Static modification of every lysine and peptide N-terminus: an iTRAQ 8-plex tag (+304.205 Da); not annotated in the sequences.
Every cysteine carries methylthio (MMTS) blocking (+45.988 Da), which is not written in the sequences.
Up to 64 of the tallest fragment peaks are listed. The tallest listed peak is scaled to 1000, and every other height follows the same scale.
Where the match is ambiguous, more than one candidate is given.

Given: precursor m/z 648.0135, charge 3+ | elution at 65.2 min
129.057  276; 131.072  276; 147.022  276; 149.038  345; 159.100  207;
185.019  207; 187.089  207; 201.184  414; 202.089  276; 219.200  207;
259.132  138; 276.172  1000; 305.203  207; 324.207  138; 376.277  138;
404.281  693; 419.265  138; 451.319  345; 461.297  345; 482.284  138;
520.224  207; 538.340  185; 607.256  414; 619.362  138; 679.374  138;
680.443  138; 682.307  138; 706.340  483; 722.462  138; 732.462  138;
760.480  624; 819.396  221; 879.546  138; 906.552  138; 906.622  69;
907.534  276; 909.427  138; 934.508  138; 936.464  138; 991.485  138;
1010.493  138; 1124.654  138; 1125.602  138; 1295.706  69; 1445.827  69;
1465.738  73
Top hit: VGWIFTDLVSEDTR
Assignment confidence: firm
Modified residues: only the fixed ones
Chemical formula: C81[13C]7H136N21[15N]O27
Theoretical neutral mass: 1941.0150 Da
Mass error: +1.9 ppm
Intensity explained: 36%
Backbone bonds with an ion: 7 of 13
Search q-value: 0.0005
Explained peaks: 276.172 y2; 404.281 b1; 461.297 b2; 607.256 y5; 706.340 y6; 760.480 b4; 907.534 b5

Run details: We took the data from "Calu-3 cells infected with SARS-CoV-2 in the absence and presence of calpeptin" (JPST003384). The sample comes from Homo sapiens. Recorded for this sample: strain: Calu-3; material: cells. Protease used: trypsin. Tandem mass spectra were obtained on TripleTOF 5600.